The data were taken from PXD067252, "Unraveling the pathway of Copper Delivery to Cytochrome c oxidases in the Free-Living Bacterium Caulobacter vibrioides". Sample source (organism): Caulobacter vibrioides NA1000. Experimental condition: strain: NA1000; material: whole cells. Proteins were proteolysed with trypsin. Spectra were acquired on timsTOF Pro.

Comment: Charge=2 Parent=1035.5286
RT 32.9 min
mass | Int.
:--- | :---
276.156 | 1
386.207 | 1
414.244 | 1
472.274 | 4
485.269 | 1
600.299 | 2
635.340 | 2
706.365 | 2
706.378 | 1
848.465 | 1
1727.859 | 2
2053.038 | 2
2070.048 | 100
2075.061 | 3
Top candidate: GSVVAAN[Deamidated]GQLHEISAYPVEK
Posterior probability: 0.90
Modified residues: deamidation on N7
Elemental formula: C91H144N24O31
Theoretical neutral mass: 2069.0429 Da
Mass error: -0.1 ppm
Share of listed intensity explained: 91%
Cleavages seen: 7 of 19
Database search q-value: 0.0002
Taxon: Caulobacter vibrioides
Neutral mass: 2069.043 Da
Peak identities: y2 276.156, y4 472.274, b6 485.269, b7 600.299, y5 635.340, y6 706.378, y16 1727.859, prec 2070.048